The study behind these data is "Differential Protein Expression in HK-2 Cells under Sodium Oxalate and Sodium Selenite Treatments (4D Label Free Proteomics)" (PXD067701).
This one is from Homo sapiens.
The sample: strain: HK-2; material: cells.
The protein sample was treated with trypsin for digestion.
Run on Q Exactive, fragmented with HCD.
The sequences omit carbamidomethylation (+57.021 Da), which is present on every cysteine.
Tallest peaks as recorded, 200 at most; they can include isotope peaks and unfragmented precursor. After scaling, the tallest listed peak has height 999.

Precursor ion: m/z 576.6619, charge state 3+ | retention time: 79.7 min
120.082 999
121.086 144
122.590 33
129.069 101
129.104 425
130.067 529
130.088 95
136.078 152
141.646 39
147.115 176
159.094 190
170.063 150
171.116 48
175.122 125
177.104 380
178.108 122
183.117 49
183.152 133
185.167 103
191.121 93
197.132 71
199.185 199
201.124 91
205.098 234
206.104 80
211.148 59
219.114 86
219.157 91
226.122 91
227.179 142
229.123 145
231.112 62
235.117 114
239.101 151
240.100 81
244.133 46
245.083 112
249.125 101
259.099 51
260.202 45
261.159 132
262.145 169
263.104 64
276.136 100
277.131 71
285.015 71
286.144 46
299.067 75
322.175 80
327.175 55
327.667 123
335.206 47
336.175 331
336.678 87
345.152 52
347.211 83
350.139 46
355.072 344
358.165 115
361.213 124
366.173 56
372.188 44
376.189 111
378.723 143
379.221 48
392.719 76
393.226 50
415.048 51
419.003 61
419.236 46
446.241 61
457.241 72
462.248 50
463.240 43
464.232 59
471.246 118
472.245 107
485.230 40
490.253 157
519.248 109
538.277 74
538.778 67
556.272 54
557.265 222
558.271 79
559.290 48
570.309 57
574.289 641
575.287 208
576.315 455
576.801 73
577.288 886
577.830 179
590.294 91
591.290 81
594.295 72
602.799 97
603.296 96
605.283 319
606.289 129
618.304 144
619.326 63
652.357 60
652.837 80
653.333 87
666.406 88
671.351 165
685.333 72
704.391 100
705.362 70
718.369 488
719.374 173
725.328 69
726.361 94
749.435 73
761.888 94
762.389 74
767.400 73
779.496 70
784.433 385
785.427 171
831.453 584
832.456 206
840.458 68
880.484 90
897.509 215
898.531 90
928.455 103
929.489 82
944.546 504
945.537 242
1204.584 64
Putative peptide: TKTENPLILIDEVDK
Estimated probability: 99%
Mods: none; Calculated mass: 1726.9353 Da; Mass error: +16.5 ppm; Share of listed intensity explained: 36%; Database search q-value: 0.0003; Protein: Lon protease homolog, mitochondrial (LONP1, P36776); Location: 580-594; Protein's organism: Homo sapiens
Annotation:
- y(1), 147.115
- y(2), 262.145
- y(3), 361.213
- y(4), 490.253
- y(5), 605.283
- y(6), 718.369
- y(7), 831.453
- y(8), 944.546
- b(5), 574.289
- b(6), 671.351
- b(6)²⁺, 336.175
- b(7), 784.433
- b(7)²⁺, 392.719
- b(8), 897.509
- y(1)-H2O, 129.104
- y(1)-NH3, 130.088
- y(2)-H2O, 244.133
- y(4)-H2O, 472.245
- b(5)-H2O, 556.272
- b(5)-NH3, 557.265
- b(6)-H2O, 653.333
- b(6)-H2O²⁺, 327.175
- b(6)-NH3²⁺, 327.667
- b(7)-NH3, 767.400
- b(8)-NH3, 880.484
- int. IDE, 358.165
- b(6)²⁺ isotope, 336.678
- b(5)-NH3 isotope, 558.271
- b(5) isotope, 575.287
- y(5) isotope, 606.289
- y(6) isotope, 719.374
- y(7) isotope, 832.456